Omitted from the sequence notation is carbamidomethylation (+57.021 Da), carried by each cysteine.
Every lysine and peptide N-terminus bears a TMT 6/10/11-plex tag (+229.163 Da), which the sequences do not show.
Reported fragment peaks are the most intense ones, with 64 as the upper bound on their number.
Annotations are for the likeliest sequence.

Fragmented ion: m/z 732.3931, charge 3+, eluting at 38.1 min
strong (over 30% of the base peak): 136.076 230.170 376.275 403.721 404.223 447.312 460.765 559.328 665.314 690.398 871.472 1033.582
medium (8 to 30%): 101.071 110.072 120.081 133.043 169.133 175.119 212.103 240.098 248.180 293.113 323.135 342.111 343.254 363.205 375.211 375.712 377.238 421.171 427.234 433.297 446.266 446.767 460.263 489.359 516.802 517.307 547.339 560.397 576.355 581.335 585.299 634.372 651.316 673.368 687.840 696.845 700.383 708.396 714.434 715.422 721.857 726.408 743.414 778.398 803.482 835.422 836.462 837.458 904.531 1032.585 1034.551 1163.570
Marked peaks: 376.28 (y1), 136.08 (immonium Y), 559.33 (b3), 690.40 (y4), 230.17 (whole tag), 447.31 (y2), 871.47 (b6), 1033.58 (y7+i), 576.36 (y3), 1032.59 (y7), 101.07 (immonium Q), 803.48 (y5), 1163.57 (b8), 743.41 (b5), 904.53 (y6), 715.42 (a5), 516.80 (y7(2+)), 421.17 (internal QYE), 673.37 (y4-NH3)
Putative peptide: TIDPSQYEQTLNEAK (confidence 0.99)
PTMs: only the fixed ones
Error: +2.3 ppm
Intensity explained: 47%
Source protein: Efflux RND transporter periplasmic adaptor subunit (DQK91_15645, A0A6P1ZHR5)
Location: 109-123
Measured neutral mass: 2194.157 Da
Termini: one end was not made by the enzyme
Residues the ladder does not order: T1-D3, P4-S5, Y7-E8

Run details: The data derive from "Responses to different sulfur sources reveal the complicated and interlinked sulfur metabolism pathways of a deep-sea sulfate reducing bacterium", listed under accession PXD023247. The sample was taken from Oceanidesulfovibrio marinus. Sample conditions: run type: fraction series; strain: CS1; material: cells. Digestion of the proteins employed trypsin. Spectra were recorded on Q Exactive Plus using HCD fragmentation.